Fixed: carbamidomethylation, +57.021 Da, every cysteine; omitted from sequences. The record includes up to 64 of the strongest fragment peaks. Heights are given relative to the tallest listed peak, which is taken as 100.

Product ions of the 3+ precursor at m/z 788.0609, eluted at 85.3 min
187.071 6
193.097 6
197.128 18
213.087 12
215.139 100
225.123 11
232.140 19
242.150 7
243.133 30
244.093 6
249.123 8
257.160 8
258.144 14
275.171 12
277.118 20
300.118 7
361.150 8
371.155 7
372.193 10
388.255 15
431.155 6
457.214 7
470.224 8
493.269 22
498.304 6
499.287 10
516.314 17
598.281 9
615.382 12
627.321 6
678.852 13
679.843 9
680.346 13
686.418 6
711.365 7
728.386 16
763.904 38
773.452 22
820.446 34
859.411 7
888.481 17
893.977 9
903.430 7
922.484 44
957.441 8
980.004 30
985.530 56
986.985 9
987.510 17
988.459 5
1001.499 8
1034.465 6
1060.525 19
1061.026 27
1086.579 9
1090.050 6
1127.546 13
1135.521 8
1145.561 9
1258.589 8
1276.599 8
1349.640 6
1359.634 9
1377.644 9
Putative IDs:
  EIFEGENRVAMTPDSAVQLQK	0.99
PTMs: none
Elemental formula: C101H164N28O35S
Intensity explained: 67%
Protein's organism: Ruegeria pomeroyi
Measured neutral mass: 2361.161 Da
Order not fixed by the main ion series: E1-I2, E4-A10, Q20-K21
Annotated peaks:
187.071 6 (internal-EG)
193.097 6 (?)
197.128 18 (?)
213.087 12 (internal-PD)
215.139 100 (a2)
225.123 11 (b2-H2O)
232.140 19 (?)
242.150 7 (internal-QL)
243.133 30 (b2)
244.093 6 (internal-EN)
249.123 8 (internal-FE-CO)
257.160 8 (y2-H2O)
258.144 14 (y2-NH3)
275.171 12 (y2)
277.118 20 (internal-FE)
300.118 7 (internal-PDS)
361.150 8 (?)
371.155 7 (internal-PDSA)
372.193 10 (b3-H2O)
388.255 15 (y3)
431.155 6 (?)
457.214 7 (internal-GENR)
470.224 8 (internal-PDSAV)
493.269 22 (y9²⁺)
498.304 6 (y4-H2O)
499.287 10 (y4-NH3)
516.314 17 (y4)
598.281 9 (internal-PDSAVQ)
615.382 12 (y5)
627.321 6 (?)
678.852 13 (?)
679.843 9 (?)
680.346 13 (?)
686.418 6 (y6)
711.365 7 (?)
728.386 16 (?)
763.904 38 (y14-NH3²⁺)
773.452 22 (y7)
820.446 34 (?)
859.411 7 (?)
888.481 17 (y8)
893.977 9 (?)
903.430 7 (?)
922.484 44 (?)
957.441 8 (b8-H2O)
980.004 30 (?)
985.530 56 (y9)
986.985 9 (y18²⁺)
987.510 17 (?)
988.459 5 (?)
1001.499 8 (?)
1034.465 6 (?)
1060.525 19 (y19²⁺)
1061.026 27 (y19²⁺ iso1)
1086.579 9 (y10)
1090.050 6 (?)
1127.546 13 (b10-H2O)
1135.521 8 (?)
1145.561 9 (b10)
1258.589 8 (b11-H2O)
1276.599 8 (b11)
1349.640 6 (?)
1359.634 9 (b12-H2O)
1377.644 9 (b12)

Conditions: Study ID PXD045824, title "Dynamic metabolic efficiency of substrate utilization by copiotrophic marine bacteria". Species listed for the study: Alteromonas macleodii and Ruegeria pomeroyi DSS-3. Sample details: strain: DSS-3; material: cells; medium: acetate. Proteolysis: trypsin. Measured on Orbitrap Fusion.